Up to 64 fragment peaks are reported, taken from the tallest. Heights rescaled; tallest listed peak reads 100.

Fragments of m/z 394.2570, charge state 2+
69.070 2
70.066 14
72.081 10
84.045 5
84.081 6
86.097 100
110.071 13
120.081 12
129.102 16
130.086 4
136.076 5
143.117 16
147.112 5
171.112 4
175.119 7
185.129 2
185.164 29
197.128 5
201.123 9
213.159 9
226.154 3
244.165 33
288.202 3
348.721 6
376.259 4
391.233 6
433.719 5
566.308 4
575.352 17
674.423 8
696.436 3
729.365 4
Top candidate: IVALFPK
Confidence: 0.99
Chemical formula: C40H66N8O8; Theoretical neutral mass: 786.5004 Da; Intensity explained: 80%; Bonds covered: 5 of 6; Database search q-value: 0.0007; From protein: Glycogen phosphorylase, liver form (PYGL, P06737); Protein positions: 415-421; Protein's organism: Homo sapiens; Neutral mass: 786.499 Da; Order not shown by the fragments: A3-L4
Peak assignments:
m/z 70.066: P immonium
m/z 72.081: V immonium
m/z 84.081: K-NH3 immonium
m/z 86.097: L/I immonium
m/z 120.081: F immonium
m/z 129.102: y1-H2O
m/z 130.086: y1-NH3
m/z 143.117: int. VA-CO
m/z 147.112: y1
m/z 171.112: int. VA
m/z 185.129: int. AL
m/z 185.164: a2
m/z 213.159: b2
m/z 226.154: y2-H2O
m/z 244.165: y2
m/z 391.233: y3
m/z 575.352: y5
m/z 674.423: y6

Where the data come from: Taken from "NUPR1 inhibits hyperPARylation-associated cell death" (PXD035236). This one is from Homo sapiens. Recorded for this sample: strain: MiaPaCa-2; material: cell lysate immunoprecipitate; genotype: GFP-NUPR1 overexpression; treatment: glucose starvation; time: 24 h; extract: anti-GFP immunoprecipitation (GFP-Trap). The proteins had been digested by trypsin. Instrument: Q Exactive Plus, HCD.